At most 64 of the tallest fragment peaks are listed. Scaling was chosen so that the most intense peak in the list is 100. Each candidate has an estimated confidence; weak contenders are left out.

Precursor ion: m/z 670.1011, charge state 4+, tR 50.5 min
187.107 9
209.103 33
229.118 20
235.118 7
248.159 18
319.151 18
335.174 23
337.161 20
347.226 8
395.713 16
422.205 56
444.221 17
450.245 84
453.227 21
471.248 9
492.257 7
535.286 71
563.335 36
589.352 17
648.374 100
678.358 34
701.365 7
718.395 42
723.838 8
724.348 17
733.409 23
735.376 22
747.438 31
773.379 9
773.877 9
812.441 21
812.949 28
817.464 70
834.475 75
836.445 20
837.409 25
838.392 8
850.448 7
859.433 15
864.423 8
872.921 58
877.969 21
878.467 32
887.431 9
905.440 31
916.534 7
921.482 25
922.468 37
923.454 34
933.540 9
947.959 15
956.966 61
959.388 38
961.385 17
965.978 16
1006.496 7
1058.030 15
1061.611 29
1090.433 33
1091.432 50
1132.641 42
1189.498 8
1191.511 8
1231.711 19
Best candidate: HAQLLN(deam)GTSMASPHVAGAVSVLLSGMK
Estimated probability: 99%
Other contenders: n/a
PTMs: deamidation on N6; Elemental formula: C115H193N33O36S2; Mass error: +1.0 ppm; Bond coverage: 21 of 26; From protein: Tripeptidyl-peptidase 2 (NEZAVI_LOCUS9684, A0A9P0HEE7); Organism: Nezara viridula; Stretches of unproven order: H1-A2, A11-S12, P13-H14, G25-K27
Annotated peaks: [(335.174, "y3"), (422.205, "y4"), (535.286, "y5"), (648.374, "y6"), (747.438, "y7"), (834.475, "y8"), (933.540, "y9"), (1061.611, "y11"), (1132.641, "y12"), (1231.711, "y13"), (733.409, "y15^2+"), (812.441, "y17^2+"), (877.969, "y18^2+"), (921.482, "y19^2+"), (1058.030, "y22^2+"), (209.103, "b2"), (337.161, "b3"), (450.245, "b4"), (563.335, "b5"), (678.358, "b6"), (735.376, "b7"), (923.454, "b9"), (723.838, "b14^2+"), (773.379, "b15^2+"), (837.409, "b17^2+"), (872.921, "b18^2+"), (922.468, "b19^2+"), (965.978, "b20^2+"), (817.464, "y8-NH3"), (916.534, "y9-NH3"), (319.151, "b3-H2O"), (905.440, "b9-H2O"), (453.227, "b9-H2O^2+"), (864.423, "b18-NH3^2+"), (956.966, "b20-H2O^2+"), (1006.496, "b21-H2O^2+"), (187.107, "int VS"), (229.118, "int LN(deam)"), (235.118, "int PH"), (773.877, "b15^2+ isotope"), (812.949, "y17^2+ isotope"), (878.467, "y18^2+ isotope")]

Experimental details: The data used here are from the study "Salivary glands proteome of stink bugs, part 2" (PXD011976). organism=Nezara viridula. Conditions of this sample: material: salivary glands; sex and stage: mature female; extract: soluble protein extract, trypsin digest. Proteins were cut into peptides with trypsin. Recorded on Q Exactive Plus.